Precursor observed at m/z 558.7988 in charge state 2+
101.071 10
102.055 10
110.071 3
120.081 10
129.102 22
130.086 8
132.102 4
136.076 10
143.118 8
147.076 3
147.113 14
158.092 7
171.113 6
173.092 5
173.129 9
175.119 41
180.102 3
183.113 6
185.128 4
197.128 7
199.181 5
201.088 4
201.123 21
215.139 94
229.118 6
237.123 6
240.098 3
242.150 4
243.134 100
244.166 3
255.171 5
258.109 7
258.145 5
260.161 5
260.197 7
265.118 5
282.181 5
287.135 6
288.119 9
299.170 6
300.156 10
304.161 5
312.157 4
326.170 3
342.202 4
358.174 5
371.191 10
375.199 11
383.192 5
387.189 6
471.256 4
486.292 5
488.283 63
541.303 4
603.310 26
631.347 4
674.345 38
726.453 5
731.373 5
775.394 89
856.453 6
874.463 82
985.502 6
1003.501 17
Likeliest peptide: LEVTADLAER
Chance of being right: 99%
Other contenders: none in contention
Chemical formula: C47H81N13O18; Cleavages seen: 9 of 9
Peak annotations:
243.134: b2
215.139: a2
775.394: y7
874.463: y8
488.283: y4
175.119: y1
674.345: y6
603.310: y5
201.123: int. VT
1003.501: y9
375.199: y3
371.191: int. ADLA
300.156: int. ADL
102.055: immonium E
173.129: int. VT-CO
288.119: int. TAD
158.092: y1-NH3
856.453: y8-H2O
985.502: y9-H2O
183.113: int. VT-H2O
287.135: y2-NH3
229.118: int. EV
387.189: int. VTAD
358.174: y3-NH3
304.161: y2
173.092: int. TA
201.088: int. AE
342.202: b3
185.128: int. LA
471.256: y4-NH3

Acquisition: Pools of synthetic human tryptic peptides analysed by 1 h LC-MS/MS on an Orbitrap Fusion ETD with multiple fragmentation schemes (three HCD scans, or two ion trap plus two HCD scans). The sample: run type: standard. Fragmentation by HCD. The sample consists of synthetic peptides.